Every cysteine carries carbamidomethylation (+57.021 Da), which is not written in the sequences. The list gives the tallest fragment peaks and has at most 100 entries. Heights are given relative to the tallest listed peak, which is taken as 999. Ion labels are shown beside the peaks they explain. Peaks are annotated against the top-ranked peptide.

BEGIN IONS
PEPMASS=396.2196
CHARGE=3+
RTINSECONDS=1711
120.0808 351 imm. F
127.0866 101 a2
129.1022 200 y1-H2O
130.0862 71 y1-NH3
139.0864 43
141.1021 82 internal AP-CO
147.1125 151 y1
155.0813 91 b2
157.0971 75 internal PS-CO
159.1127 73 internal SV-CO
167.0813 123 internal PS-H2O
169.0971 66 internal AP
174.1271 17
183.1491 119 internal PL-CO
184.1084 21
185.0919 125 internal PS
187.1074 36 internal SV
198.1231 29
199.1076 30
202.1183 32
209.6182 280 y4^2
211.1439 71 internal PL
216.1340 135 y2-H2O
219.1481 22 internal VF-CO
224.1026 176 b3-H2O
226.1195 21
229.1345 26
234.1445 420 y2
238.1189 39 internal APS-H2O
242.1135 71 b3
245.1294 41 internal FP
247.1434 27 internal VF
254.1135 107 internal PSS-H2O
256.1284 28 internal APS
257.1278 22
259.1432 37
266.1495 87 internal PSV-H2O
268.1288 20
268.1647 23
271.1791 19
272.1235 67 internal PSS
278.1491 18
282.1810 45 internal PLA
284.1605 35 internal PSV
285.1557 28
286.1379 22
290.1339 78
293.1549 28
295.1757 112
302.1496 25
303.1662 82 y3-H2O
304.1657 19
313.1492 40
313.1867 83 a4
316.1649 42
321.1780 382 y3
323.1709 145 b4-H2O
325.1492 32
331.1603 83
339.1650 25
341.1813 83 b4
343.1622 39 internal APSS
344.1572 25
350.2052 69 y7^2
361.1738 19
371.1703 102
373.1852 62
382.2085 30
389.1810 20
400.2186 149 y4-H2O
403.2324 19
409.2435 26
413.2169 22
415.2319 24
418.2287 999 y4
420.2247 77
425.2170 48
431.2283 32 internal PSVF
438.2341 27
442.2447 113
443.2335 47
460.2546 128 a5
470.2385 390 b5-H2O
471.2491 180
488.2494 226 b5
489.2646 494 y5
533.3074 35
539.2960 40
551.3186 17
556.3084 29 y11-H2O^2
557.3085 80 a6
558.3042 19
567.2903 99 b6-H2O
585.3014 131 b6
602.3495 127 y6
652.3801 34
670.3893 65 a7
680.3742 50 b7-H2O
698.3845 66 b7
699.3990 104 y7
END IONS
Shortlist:
  GPSVFPLAPSSK: high
Chemical formula: C55H87N13O16
Theoretical neutral mass: 1185.6394 Da
Mass error: -2.0 ppm
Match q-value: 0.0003

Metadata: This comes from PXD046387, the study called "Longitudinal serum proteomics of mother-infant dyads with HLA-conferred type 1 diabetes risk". This one is from Homo sapiens. Experimental condition: material: cord blood serum; clinical group: HLA-conferred type 1 diabetes risk; time: birth. For digestion, trypsin was used. MS2 spectra: HCD, acquired on Q Exactive HF.